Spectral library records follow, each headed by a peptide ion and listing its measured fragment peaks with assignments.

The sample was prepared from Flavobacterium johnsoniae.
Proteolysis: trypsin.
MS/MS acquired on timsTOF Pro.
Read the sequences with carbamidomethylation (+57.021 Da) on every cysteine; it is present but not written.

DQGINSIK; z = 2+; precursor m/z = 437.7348
mz: 248.084; height: 473
mz: 260.193; height: 709; assignment: y2
mz: 281.129; height: 548
mz: 287.103; height: 569
mz: 301.114; height: 612; assignment: b3
mz: 347.224; height: 741; assignment: y3
mz: 371.215; height: 730; assignment: y7-H2O 2+
mz: 372.186; height: 440; assignment: int(GINS)
mz: 389.703; height: 784
mz: 406.207; height: 548
mz: 410.165; height: 709
mz: 448.219; height: 537
mz: 457.279; height: 580
mz: 458.275; height: 451
mz: 461.270; height: 612; assignment: y4
mz: 462.281; height: 634
mz: 463.265; height: 408
mz: 512.206; height: 601
mz: 545.201; height: 580
mz: 563.209; height: 462
mz: 568.339; height: 419
mz: 574.357; height: 817; assignment: y5
mz: 584.290; height: 301
mz: 597.268; height: 774; assignment: b6-H2O
mz: 612.272; height: 344
mz: 631.381; height: 999; assignment: y6
mz: 633.326; height: 784
mz: 666.358; height: 870
Conf.: 98%

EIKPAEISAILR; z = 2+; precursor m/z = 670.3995
mz: 238.208; height: 17
mz: 270.180; height: 23
mz: 287.135; height: 20
mz: 313.189; height: 28
mz: 335.179; height: 19
mz: 373.981; height: 13
mz: 410.203; height: 18
mz: 472.327; height: 12; assignment: y4
mz: 473.322; height: 25
mz: 475.236; height: 23
mz: 478.266; height: 22
mz: 485.288; height: 53; assignment: y9 2+
mz: 496.280; height: 22
mz: 539.308; height: 13; assignment: b5
mz: 540.336; height: 49; assignment: y10-H2O 2+
mz: 540.813; height: 27
mz: 541.292; height: 13
mz: 541.322; height: 31
mz: 542.236; height: 18
mz: 549.337; height: 134; assignment: y10 2+
mz: 559.358; height: 123; assignment: y5
mz: 591.338; height: 26
mz: 605.812; height: 34
mz: 606.385; height: 29
mz: 607.383; height: 42
mz: 613.334; height: 42
mz: 651.365; height: 27
mz: 660.816; height: 11
mz: 661.393; height: 462; assignment: prec-H2O 2+
mz: 665.117; height: 16
mz: 666.989; height: 32
mz: 672.443; height: 70; assignment: y6
mz: 679.380; height: 11
mz: 682.376; height: 60
mz: 684.379; height: 18
mz: 710.460; height: 15
mz: 737.455; height: 13
mz: 763.438; height: 22; assignment: b7-H2O
mz: 795.510; height: 17
mz: 801.476; height: 75; assignment: y7
mz: 801.506; height: 18
mz: 873.519; height: 75
mz: 902.415; height: 19
mz: 923.592; height: 11
mz: 928.536; height: 12
mz: 939.522; height: 15; assignment: b9
mz: 969.580; height: 805; assignment: y9
mz: 973.587; height: 18
mz: 986.516; height: 18
mz: 1035.615; height: 19
mz: 1116.525; height: 22
mz: 1147.666; height: 10; assignment: b11-H2O
mz: 1322.786; height: 508
mz: 1339.792; height: 999; assignment: prec
Conf.: 99%